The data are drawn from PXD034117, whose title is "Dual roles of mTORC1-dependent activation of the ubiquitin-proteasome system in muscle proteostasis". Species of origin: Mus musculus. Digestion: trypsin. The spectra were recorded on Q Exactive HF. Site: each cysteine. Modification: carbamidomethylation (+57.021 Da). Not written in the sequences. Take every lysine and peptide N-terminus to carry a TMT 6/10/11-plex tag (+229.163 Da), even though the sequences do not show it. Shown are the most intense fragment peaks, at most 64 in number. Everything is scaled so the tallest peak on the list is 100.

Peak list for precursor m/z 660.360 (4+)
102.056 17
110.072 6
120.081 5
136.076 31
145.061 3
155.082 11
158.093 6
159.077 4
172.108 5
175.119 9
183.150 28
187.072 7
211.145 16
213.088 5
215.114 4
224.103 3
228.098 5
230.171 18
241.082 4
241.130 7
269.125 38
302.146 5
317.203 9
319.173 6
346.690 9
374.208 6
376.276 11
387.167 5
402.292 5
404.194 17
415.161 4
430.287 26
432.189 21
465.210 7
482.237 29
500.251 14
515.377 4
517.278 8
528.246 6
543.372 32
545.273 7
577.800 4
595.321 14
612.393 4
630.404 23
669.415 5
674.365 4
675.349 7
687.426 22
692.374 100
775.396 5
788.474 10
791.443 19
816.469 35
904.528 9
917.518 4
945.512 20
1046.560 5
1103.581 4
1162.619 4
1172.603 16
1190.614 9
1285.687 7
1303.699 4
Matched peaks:
mz,ion
175.119,y1
319.173,y3
482.237,y4
595.321,y5
692.374,y6
346.690,y6^2+
791.443,y7
904.528,y8
317.203,b1
430.287,b2
543.372,b3
630.404,b4
687.426,b5
816.469,b6
945.512,b7
1046.560,b8
1103.581,b9
1190.614,b10
1303.699,b11
158.093,y1-NH3
215.114,y2-NH3
302.146,y3-NH3
465.210,y4-NH3
674.365,y6-H2O
675.349,y6-NH3
612.393,b4-H2O
669.415,b5-H2O
1172.603,b10-H2O
1285.687,b11-H2O
402.292,a2
515.377,a3
788.474,a6
917.518,a7
1162.619,a10
145.061,internal-SG
155.082,internal-PG
159.077,internal-TG
183.150,internal-LP-CO
187.072,internal-GE
211.145,internal-LP
269.125,internal-PGN
374.208,internal-PIY
432.189,internal-PGNY
545.273,internal-PGNYL
102.056,immonium E
136.076,immonium Y
230.171,tag ion
Shortlist:
#1 SLLSGEETGSLPGNYLVPIYSGR | good, 90%
Theoretical neutral mass: 2637.3853 Da
Matched intensity: 86%
Bonds covered: 18 of 22
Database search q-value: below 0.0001
Protein: Myomesin-1 (Myom1, Q62234)
Protein positions: 133-155
Taxon: Mus musculus
Neutral mass: 2637.411 Da
Order taken from the database: P12-Y15, S21-G22